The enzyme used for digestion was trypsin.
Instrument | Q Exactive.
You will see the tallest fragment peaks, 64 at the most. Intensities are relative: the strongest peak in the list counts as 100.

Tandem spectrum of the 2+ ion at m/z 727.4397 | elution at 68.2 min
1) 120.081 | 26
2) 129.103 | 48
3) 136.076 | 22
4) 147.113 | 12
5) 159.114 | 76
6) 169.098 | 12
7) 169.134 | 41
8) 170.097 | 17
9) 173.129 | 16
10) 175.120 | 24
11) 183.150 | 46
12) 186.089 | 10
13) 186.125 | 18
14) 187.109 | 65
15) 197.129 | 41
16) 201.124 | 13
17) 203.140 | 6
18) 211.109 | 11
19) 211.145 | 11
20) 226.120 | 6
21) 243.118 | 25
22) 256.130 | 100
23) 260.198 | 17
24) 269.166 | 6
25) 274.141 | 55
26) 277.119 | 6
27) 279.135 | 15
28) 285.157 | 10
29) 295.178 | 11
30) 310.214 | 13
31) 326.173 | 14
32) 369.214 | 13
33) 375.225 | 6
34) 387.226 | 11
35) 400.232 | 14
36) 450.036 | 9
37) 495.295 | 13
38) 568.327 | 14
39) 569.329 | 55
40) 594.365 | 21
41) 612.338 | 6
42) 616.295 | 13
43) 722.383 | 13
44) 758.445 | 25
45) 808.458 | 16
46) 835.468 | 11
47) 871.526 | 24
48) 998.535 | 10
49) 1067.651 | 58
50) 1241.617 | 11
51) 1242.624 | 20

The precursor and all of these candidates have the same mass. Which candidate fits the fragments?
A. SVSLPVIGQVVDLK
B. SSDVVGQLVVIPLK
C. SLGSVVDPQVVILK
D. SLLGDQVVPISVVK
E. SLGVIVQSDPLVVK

It's A: SVSLPVIGQVVDLK.

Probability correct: 0.99
Labelled peaks:
y1	147.11
y2	260.20
y3	375.23
y7	758.45
y8	871.53
y10	1067.65
b2	187.11
b3	274.14
b4	387.23
y1-18	129.10
b2-18	169.10
b3-18	256.13
b4-18	369.21
a2	159.11
int(PV-28)	169.13
int(SL-28)	173.13
int(LP-28)	183.15
int(GQ)	186.09
int(PV)	197.13
int(SL)	201.12
int(LP)	211.15
int(GQV)	285.16
int(LPV)	310.21
int(PVIGQ)	495.30
int(PVIGQV)	594.37